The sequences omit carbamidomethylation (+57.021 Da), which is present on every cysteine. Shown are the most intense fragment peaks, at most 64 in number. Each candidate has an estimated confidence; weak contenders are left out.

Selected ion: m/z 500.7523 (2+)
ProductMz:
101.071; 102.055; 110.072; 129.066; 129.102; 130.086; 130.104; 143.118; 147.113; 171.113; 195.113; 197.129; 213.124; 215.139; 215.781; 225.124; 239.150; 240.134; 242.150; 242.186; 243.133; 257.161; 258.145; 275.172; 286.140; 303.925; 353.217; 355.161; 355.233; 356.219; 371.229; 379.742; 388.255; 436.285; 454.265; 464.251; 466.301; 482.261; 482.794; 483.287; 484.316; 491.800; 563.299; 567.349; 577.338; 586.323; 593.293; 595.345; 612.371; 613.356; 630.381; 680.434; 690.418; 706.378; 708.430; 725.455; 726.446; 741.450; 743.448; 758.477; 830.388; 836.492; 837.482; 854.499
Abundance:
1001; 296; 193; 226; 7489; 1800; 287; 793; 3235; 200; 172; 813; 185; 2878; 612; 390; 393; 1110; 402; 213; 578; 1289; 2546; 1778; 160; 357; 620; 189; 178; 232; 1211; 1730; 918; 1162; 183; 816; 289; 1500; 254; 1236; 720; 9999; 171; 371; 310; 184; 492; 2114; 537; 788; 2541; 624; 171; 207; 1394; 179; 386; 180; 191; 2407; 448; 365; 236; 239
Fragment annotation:
* 147.11 = y1+
* 586.32 = y6+
* 830.39 = y8+
* 171.11 = b2+
* 286.14 = b3+
* 129.10 = y1-H2O+
* 130.09 = y1-NH3+
* 242.19 = y2-H2O+
* 143.12 = a2+
* 258.15 = a3+
* 102.06 = immonium E
* 130.10 = y1-H2O+ M+1
Candidate peptides:
1) GIDEGPDGLK | 0.90
Theoretical neutral mass: 999.4873 Da
Error: +2.8 ppm
Intensity explained: 27%
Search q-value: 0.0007
Source protein: Glycerol-3-phosphate dehydrogenase 1-like protein (Gpd1l, Q3ULJ0)
Location: 123-132
Precursor neutral mass: 999.490 Da

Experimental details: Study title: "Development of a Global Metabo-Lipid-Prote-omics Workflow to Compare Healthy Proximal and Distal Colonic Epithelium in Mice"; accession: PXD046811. Source organism: Mus musculus. The sample: genotype: wild type; health: healthy. Peptides were produced with trypsin as the protease. Instrument = Q Exactive HF-X; fragmentation = HCD.